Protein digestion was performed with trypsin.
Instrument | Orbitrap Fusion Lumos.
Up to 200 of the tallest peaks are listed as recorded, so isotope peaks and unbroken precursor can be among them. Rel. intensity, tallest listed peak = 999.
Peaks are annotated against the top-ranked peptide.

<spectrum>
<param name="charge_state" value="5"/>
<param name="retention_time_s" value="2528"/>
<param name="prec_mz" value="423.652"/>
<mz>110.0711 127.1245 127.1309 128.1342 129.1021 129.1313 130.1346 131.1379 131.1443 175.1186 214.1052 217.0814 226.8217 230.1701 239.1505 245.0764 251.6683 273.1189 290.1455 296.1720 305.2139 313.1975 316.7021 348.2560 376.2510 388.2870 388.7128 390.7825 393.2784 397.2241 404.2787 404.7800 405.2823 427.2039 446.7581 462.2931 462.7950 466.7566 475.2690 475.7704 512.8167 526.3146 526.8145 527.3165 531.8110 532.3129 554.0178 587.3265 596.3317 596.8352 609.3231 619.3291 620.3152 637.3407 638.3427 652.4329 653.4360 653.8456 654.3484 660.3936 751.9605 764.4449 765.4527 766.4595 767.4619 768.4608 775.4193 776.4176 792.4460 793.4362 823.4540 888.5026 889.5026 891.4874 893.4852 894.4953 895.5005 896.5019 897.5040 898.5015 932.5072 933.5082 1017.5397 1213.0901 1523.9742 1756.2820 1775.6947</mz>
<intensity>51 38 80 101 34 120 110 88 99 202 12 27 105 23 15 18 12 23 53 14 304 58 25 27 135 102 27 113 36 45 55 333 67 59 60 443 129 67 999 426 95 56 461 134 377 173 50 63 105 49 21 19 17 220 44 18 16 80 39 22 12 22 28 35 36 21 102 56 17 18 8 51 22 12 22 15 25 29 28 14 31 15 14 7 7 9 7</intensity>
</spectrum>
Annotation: y1 +R at 175.1186 | y2 +D at 290.1455 | y3 +H at 427.2039 | y3++ at 214.1052 | y5 +PL at 637.3407 | y6 +R at 793.4362 | y6++ at 397.2241 | y7++ +V at 446.7581 | y8++ +G at 475.2690 | y9++ +I at 531.8110 | y10++ +E at 596.3317 | y11++ +N[Deamidated] at 653.8456 | b1 +[TMTpro]-A at 376.2510 | b2++ +K[TMTpro] at 404.7800 | b3++ +N[Deamidated] at 462.2931 | b4++ +E at 526.8145 | y2-NH3 at 273.1189 | y5-H2O at 619.3291 | y5-NH3 at 620.3152 | y6-NH3++ at 388.7128 | y8-NH3 at 932.5072 | y8-NH3++ at 466.7566 | y10-H2O++ at 587.3265 | a1 at 348.2560 | internal N[Deamidated]E-CO at 217.0814 | internal N[Deamidated]E at 245.0764 | internal GVR at 313.1975 | Imm-H at 110.0711 | cleaved tag at 305.2139 | reporter ion at 127.1245 | reporter ion at 127.1309 | reporter ion at 128.1342 | reporter ion at 129.1313 | reporter ion at 130.1346 | reporter ion at 131.1379 | reporter ion at 131.1443 | b2++ M+1 at 405.2823 | b3++ M+1 at 462.7950 | y8++ M+1 at 475.7704 | b4++ M+1 at 527.3165 | y9++ M+1 at 532.3129 | y10++ M+1 at 596.8352 | y5 M+1 at 638.3427 | y11++ M+1 at 654.3484 | y8-NH3 M+1 at 933.5082
Proposed sequence: [TMTpro]-AK[TMTpro]N[Deamidated]EIGVRPLHDR (confidence 0.99)
Modified residues: a TMTpro tag on the N-terminus, a TMTpro tag on K2 and deamidation on N3
Chemical formula: C80[13C]14H158N24[15N]4O26
Theoretical neutral mass: 2113.2253 Da
Bonds covered: 11 of 12
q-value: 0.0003
Order taken from the database: P9-L10